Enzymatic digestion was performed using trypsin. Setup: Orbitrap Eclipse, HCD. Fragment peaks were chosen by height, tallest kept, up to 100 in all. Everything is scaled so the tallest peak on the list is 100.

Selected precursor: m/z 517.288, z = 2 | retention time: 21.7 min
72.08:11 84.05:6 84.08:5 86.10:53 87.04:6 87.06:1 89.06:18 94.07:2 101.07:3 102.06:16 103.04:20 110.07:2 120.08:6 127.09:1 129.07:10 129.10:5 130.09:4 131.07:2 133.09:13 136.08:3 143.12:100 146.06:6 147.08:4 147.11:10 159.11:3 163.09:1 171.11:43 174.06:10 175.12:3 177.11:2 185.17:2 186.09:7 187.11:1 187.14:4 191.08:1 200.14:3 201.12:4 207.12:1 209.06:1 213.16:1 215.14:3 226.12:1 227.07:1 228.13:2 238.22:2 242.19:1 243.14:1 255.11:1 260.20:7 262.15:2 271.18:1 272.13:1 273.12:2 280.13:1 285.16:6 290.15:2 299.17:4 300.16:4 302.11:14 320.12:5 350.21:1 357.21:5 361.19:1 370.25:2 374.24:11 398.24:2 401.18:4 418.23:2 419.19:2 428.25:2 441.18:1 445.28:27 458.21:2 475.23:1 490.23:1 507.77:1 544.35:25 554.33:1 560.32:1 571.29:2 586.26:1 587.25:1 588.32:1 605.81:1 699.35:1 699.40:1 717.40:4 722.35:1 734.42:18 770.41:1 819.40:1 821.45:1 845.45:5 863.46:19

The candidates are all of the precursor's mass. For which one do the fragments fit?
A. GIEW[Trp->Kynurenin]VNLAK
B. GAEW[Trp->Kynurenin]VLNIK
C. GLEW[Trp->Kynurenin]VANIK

Answer: C (GLEW[Trp->Kynurenin]VANIK). b and y ions with a match: 8 for A, 4 for B and 10 for C.

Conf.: 90%
Interpreted peaks: immonium V = 72.08; immonium E-18 = 84.05; immonium K-17 = 84.08; immonium L/I = 86.10; immonium N = 87.06; immonium E = 102.06; y1-18 = 129.10; y1-17 = 130.09; a2 = 143.12; y1 = 147.11; b2 = 171.11; int AN = 186.09; int NI-28 = 200.14; int LE-28 = 215.14; int NI = 228.13; y2-18 = 242.19; int LE = 243.14; y2 = 260.20; int W[Trp->Kynurenin]V-28 = 262.15; int VAN = 285.16; int W[Trp->Kynurenin]V = 290.15; int ANI = 299.17; b3 = 300.16; int EW[Trp->Kynurenin]-18 = 302.11; int EW[Trp->Kynurenin] = 320.12; y3-17 = 357.21; int W[Trp->Kynurenin]VA = 361.19; y3 = 374.24; int VANI = 398.24; int EW[Trp->Kynurenin]V-18 = 401.18; int EW[Trp->Kynurenin]V = 419.19; y4-17 = 428.25; y4 = 445.28; int W[Trp->Kynurenin]VAN = 475.23; b4 = 490.23; y5 = 544.35; b5-18 = 571.29; y6-17 = 717.40; y6 = 734.42; y7-18 = 845.45; y7 = 863.46